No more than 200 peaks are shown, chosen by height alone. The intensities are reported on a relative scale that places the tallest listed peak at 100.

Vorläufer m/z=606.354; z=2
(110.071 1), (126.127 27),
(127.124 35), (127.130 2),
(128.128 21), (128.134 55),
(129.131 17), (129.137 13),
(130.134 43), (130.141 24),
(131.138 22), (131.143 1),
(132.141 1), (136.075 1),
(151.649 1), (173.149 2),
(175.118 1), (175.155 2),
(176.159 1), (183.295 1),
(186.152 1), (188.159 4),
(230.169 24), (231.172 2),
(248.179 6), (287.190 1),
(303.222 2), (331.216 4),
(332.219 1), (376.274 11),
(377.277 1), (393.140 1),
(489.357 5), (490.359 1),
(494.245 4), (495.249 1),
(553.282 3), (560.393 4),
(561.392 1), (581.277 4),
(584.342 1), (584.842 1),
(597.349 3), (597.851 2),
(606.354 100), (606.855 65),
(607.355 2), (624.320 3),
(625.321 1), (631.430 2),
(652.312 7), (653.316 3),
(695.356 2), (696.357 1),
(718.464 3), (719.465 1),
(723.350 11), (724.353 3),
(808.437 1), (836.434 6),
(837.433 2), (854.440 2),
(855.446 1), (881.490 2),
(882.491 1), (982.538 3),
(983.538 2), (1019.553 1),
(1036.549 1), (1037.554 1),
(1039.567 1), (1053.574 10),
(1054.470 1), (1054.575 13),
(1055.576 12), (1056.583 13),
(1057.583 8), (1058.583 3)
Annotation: y1 +K[TMT6plex] 376.274, y2 +L 489.357, y3 +A 560.393, y4 +A 631.430, y5 +S 718.464, y6 +M[Dioxidation] 881.490, b1 +[TMT6plex]-T 331.216, b2 +M[Dioxidation] 494.245, b3 +S 581.277, b4 +A 652.312, b5 +A 723.350, b6 +L 836.434, a1 303.222, a3 553.282, a4 624.320, a5 695.356, a6 808.437, prec-H2O^2 597.349, prec^2 606.354, M[Dioxidation]SAA internal 393.140, intact tag 230.169, reporter ion 126.127, reporter ion 127.124, reporter ion 127.130, reporter ion 128.128, reporter ion 128.134, reporter ion 129.131, reporter ion 129.137, reporter ion 130.134, reporter ion 130.141, reporter ion 131.138, reporter ion 131.143, reporter ion+i 132.141, intact tag+i 231.172, b1+i 332.219, y1+i 377.277, y2+i 490.359, b2+i 495.249, y3+i 561.392, prec-H2O^2+i 597.851, prec^2+i 606.855, prec^2+2i 607.355, a4+i 625.321, b4+i 653.316, a5+i 696.357, y5+i 719.465, b5+i 724.353, b6+i 837.433, y6+i 882.491
Best match: [TMT6plex]-TM[Dioxidation]SAALK[TMT6plex]
Match confidence: probable
Also possible: none in contention
Modified residues: a TMT 6/10/11-plex tag on the N-terminus, dioxidation on M2 and a TMT 6/10/11-plex tag on K7; Calculated monoisotopic mass: 1210.6997 Da; Intensity explained: 86%; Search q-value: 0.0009; Observed mass: 1210.693 Da; Residues the ladder does not order: none

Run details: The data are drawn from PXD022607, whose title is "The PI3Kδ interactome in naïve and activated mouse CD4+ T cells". Origin (species): Mus musculus. Sample conditions: material: CD4+ T cell blasts; extract: streptavidin affinity purification; mixed: p110δ-AviTag vs control pull-down, unstimulated vs TCR-stimulated. For digestion, trypsin was used. Instrument used: Q Exactive Plus. Fragmentation used: HCD.